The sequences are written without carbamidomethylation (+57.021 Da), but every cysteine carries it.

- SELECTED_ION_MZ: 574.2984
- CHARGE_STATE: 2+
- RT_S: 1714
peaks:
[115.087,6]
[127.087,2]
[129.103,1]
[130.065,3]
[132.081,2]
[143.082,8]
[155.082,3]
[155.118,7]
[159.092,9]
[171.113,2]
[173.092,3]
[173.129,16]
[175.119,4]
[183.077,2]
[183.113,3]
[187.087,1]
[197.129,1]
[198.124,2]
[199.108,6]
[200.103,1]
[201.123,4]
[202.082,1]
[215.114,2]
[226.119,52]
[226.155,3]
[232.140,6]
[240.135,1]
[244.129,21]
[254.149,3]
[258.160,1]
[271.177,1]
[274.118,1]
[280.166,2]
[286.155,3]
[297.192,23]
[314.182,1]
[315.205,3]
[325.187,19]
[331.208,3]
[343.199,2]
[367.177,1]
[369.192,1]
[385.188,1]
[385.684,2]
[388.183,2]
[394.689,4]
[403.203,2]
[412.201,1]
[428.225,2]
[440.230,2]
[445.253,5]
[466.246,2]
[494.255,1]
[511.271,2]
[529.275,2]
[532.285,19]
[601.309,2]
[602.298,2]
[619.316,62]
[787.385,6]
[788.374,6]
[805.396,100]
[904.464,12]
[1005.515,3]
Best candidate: AATVWSSNVGR
Assignment confidence: 99%
Modifications: none
Monoisotopic mass: 1146.5782 Da
Mass error: +3.5 ppm
Matched intensity: 84%
Backbone bonds with an ion: 9 of 10
Species: Homo sapiens
Observed mass: 1146.582 Da
Order taken from the database: none
Fragment annotation: 805.396 is y(7), 619.316 is y(6), 226.119 is b(3)-H2O, 244.129 is b(3), 325.187 is b(4)-H2O, 532.285 is y(5), 173.129 is TV-CO internal, 904.464 is y(8), 159.092 is imm W, 143.082 is b(2), 232.140 is y(2), 115.087 is a(2), 787.385 is y(7)-H2O, 788.374 is y(7)-NH3, 445.253 is y(4), 175.119 is y(1), 201.123 is TV internal, 394.689 is y(7)-NH3++, 183.113 is TV-H2O internal, 1005.515 is y(9), 173.092 is AT internal, 155.082 is AT-H2O internal, 286.155 is VW internal, 315.205 is a(4), 331.208 is y(3), 601.309 is y(6)-H2O, 403.203 is y(7)++, 511.271 is b(5)-H2O, 428.225 is y(4)-NH3, 343.199 is b(4), 215.114 is y(2)-NH3, 529.275 is b(5), 388.183 is SSNV internal, 494.255 is y(9)-H2O++, 258.160 is VW-CO internal, 314.182 is y(3)-NH3, 202.082 is SN internal, 274.118 is WS internal

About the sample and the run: The origin of the sample is Homo sapiens. Which fragmentation method? HCD.